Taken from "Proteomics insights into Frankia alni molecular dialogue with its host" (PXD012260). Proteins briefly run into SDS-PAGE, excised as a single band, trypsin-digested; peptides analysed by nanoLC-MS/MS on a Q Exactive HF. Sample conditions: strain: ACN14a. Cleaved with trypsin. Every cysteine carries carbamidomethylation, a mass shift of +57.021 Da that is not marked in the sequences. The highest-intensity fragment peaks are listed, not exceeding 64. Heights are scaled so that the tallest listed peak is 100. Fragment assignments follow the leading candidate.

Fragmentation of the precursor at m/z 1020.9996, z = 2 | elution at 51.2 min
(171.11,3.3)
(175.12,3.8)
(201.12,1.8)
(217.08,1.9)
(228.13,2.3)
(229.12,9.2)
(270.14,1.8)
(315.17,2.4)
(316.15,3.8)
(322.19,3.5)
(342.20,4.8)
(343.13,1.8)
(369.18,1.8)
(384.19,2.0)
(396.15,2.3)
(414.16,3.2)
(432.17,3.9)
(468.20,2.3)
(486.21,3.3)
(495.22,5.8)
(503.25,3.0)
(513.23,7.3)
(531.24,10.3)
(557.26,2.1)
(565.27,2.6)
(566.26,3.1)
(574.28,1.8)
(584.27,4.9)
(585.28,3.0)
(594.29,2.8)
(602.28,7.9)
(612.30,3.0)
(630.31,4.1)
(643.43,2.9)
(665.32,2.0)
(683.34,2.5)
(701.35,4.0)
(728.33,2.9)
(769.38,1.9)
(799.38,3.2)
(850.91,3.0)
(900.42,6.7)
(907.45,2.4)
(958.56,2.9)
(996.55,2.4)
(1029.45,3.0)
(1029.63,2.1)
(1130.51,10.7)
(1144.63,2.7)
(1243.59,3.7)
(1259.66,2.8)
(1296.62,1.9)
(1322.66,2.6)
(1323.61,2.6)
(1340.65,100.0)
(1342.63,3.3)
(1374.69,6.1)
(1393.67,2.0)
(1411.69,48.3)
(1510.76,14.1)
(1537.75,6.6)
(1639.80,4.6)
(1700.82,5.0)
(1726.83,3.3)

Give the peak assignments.
- y11, 1340.65
- y12, 1411.69
- y13, 1510.76
- y9, 1130.51
- b6, 531.24
- b6-18, 513.23
- y7, 900.42
- y14, 1639.80
- b7, 630.31
- b8, 701.35
- SEV internal, 316.15
- y1, 175.12
- y10, 1243.59
- y2, 322.19
- b2, 171.11
- y15, 1726.83
- y6, 799.38
- b7-18, 612.30
- y5, 728.33
- y11-17, 1323.61
- y4, 565.27
- b8-18, 683.34
- b4, 315.17
- b3, 228.13
- b5-18, 384.19
- y12-18, 1393.67
- SE internal, 217.08

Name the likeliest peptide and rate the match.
{"VAGSSEVAPITETAYNEFR": 0.99}
Apparently also in the isolation window: VEIYYDDDASLDVLAGRK (2+), giving b2 229.12, b3 342.20, y6 643.43, y9 958.56, y11 1144.63, y12 1259.66, y13 1374.69, y14 1537.75, y15 1700.82